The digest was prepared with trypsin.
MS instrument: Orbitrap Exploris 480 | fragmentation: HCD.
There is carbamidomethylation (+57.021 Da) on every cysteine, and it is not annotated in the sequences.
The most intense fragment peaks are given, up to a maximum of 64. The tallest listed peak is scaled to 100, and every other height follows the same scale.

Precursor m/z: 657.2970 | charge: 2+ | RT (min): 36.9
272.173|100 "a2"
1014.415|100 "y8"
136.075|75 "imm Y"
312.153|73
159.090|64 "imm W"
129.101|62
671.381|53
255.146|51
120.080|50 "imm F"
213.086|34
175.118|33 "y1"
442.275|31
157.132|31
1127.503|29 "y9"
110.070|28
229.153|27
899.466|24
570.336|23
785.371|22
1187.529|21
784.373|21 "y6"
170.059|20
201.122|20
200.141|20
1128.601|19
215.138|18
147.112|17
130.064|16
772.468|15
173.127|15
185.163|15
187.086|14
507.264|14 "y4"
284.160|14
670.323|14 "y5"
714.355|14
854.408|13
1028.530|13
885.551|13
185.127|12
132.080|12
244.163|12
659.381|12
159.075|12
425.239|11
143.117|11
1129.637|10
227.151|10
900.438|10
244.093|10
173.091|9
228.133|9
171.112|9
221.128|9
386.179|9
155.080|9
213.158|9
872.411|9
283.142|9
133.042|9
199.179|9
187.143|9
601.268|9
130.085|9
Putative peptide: WIDDNYFNAR
How sure: high, 99%
Lower-ranked matches: nothing close
Modifications: none; Chemical formula: C60H80N16O18; Matched intensity: 34%; Order taken from the database: F7-A9